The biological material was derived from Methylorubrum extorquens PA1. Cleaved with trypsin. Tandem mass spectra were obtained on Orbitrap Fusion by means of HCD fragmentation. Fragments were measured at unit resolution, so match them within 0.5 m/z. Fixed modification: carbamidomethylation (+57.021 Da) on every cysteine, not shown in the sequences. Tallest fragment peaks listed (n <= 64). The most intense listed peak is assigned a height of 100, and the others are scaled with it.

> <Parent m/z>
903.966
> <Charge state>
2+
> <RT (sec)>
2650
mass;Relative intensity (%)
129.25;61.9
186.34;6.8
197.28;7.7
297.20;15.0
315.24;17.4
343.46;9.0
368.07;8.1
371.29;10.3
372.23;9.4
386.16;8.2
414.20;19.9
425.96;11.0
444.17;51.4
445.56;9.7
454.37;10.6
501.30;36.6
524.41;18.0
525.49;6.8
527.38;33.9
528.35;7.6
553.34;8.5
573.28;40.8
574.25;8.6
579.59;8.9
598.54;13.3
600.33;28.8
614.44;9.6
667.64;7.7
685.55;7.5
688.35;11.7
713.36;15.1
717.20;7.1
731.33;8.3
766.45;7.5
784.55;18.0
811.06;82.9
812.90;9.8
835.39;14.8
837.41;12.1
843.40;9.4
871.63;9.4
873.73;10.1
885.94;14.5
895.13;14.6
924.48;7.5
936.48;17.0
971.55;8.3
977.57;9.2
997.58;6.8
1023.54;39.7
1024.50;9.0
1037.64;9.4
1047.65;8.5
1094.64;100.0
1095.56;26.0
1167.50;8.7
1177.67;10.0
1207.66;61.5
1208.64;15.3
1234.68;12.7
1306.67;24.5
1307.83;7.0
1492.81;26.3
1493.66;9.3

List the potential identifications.
SVKGEVIASTFDEPATR
Chance of being right: 0.99
Runners-up: none found

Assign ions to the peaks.
297.20 b3-18 | 315.24 b3 | 372.23 b4 | 444.17 y4 | 501.30 b5 | 573.28 y5 | 574.25 y5 isotope | 600.33 b6 | 685.55 a7 | 688.35 y6 | 713.36 b7 | 766.45 b8-18 | 784.55 b8 | 811.06 y15^2 | 835.39 y7 | 871.63 b9 | 895.13 p-18^2 | 936.48 y8 | 1023.54 y9 | 1024.50 y9 isotope | 1094.64 y10 | 1095.56 y10 isotope | 1207.66 y11 | 1208.64 y11 isotope | 1234.68 b12 | 1306.67 y12 | 1307.83 y12 isotope | 1492.81 y14 | 1493.66 y14 isotope

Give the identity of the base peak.
m/z 1094.64, ion y10, the last 10 residues (ASTFDEPATR), charge 1+.